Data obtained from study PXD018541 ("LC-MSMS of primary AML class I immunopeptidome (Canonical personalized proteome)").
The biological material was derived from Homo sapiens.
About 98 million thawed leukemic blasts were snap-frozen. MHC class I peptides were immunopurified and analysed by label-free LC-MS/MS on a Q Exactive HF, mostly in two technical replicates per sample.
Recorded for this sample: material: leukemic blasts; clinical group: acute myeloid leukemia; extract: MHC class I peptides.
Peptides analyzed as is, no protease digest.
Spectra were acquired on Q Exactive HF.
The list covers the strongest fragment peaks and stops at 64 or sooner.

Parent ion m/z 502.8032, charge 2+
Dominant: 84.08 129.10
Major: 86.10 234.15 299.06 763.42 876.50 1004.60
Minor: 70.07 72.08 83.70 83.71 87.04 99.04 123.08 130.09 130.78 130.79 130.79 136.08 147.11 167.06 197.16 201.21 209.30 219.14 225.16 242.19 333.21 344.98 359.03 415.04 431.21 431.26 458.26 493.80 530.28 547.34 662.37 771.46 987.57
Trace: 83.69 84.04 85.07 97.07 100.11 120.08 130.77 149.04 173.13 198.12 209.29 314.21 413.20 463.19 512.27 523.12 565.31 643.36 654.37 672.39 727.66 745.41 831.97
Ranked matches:
1. KLTDTLVSK - secure
Modifications: none
Calculated mass: 1003.5914 Da
Precursor mass error: +0.5 ppm
Cleavages seen: 7 of 8
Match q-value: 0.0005
Order taken from the database: T5-L6
Peak identities: immonium V 72.08 | immonium K-NH3 84.08 | immonium L/I 86.10 | y1-H2O 129.10 | y1-NH3 130.09 | y1 147.11 | b2-NH3 225.16 | y2 234.15 | b2 242.19 | internal TLV 314.21 | y3 333.21 | internal LTDT 431.21 | b4 458.26 | p-H2O++ 493.80 | y5 547.34 | y6 662.37 | b6 672.39 | y7-H2O 745.41 | y7 763.42 | b7 771.46 | y8 876.50 | p 1004.60